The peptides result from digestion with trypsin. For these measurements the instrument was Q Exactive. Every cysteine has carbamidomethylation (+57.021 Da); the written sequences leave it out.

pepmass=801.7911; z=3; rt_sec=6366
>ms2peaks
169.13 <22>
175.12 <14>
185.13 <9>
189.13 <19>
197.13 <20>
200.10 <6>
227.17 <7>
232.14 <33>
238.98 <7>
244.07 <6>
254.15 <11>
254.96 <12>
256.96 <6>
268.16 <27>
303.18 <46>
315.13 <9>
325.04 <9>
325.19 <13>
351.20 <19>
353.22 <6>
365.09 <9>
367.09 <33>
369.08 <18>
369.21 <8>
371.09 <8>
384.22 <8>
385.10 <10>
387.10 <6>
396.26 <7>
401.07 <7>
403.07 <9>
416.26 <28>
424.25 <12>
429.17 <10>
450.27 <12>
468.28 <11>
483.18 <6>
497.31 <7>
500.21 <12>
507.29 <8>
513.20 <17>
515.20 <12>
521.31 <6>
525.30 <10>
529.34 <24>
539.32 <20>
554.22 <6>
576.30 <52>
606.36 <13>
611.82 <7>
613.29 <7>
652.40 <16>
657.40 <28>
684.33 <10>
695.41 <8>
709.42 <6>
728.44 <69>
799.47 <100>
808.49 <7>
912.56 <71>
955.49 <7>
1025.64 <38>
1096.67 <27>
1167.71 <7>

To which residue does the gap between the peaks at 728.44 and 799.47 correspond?
The match is alanine (A): gap 71.03, residue mass 71.04.

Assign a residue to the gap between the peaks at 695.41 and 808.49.
The residue mass of leucine or isoleucine (L/I) is 113.08, which matches the gap of 113.08.

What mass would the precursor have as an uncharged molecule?
The expression (m/z − 1.00728) × 3 evaluates to 2402.351 Da.

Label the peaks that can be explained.
y1 +R 175.12, y2 +G 232.14, y3 +A 303.18, y4 +L 416.26, y5 +I 529.34, y6 +Q 657.40, y7 +A 728.44, y8 +A 799.47, y9 +L 912.56, y10 +L 1025.64, y11 +A 1096.67, y12 +A 1167.71, b3 +GVP 254.15, b4 +V 353.22, b5 +A 424.25, b6 +T 525.30, b8 +VA 695.41, b9 +I 808.49, b6-H2O 507.29, b7-H2O 606.36, a5 396.26, a6 497.31, int VP-CO 169.13, int AI 185.13, int VP 197.13, int AQ 200.10, int LL 227.17, int PVA 268.16, int AEN 315.13, int PVAT 369.21, int LAAQ 384.22, int PVATV 468.28, int PVATVA 539.32

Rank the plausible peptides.
1) GVPVATVAIGGAENAALLAAQILAGR	very strong, 99%

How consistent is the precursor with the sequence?
The m/z calculates to 801.7955, so the error is -5.4 ppm.